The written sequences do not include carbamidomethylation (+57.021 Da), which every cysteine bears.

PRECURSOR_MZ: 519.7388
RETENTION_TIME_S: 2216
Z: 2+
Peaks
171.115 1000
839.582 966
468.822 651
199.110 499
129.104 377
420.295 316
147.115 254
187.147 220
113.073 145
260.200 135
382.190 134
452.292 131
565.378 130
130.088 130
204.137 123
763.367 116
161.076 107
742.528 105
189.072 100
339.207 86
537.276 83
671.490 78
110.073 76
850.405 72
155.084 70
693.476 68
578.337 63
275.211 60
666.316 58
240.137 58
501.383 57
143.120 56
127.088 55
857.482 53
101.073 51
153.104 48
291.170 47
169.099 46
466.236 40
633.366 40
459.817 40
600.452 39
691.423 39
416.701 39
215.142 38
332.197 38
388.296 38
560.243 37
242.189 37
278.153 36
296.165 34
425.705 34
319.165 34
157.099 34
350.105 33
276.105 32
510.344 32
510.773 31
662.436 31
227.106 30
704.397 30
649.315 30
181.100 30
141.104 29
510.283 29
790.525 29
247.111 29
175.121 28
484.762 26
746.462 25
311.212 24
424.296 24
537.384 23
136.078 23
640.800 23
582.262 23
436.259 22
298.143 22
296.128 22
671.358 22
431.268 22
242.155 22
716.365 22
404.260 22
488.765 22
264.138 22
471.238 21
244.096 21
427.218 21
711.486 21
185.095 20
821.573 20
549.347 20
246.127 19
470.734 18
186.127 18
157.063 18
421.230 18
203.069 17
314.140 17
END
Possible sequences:
#1 GMSPEAFDGK	99%
Formula: C44H67N11O16S
Theoretical neutral mass: 1037.4488 Da
Explained intensity: 21%
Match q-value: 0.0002
Species: Carnobacterium maltaromaticum
Precursor neutral mass: 1037.463 Da
Order not shown by the fragments: G1-M2
What each peak is:
* 129.104 = y1-H2O
* 130.088 = y1-NH3
* 147.115 = y1
* 161.076 = a2
* 186.127 = y2-H2O
* 189.072 = b2
* 204.137 = y2
* 276.105 = b3
* 319.165 = y3
* 382.190 = y7^2+
* 416.701 = y8-H2O^2+
* 425.705 = y8^2+
* 466.236 = y4
* 537.276 = y5
* 666.316 = y6
* 763.367 = y7
* 850.405 = y8

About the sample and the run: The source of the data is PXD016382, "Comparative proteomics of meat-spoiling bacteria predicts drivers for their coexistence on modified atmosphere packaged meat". Experimental condition: material: bacterial cells; medium: meat simulation medium; time: exponential growth phase. Enzyme: trypsin. Instrument: Q Exactive HF-X, HCD.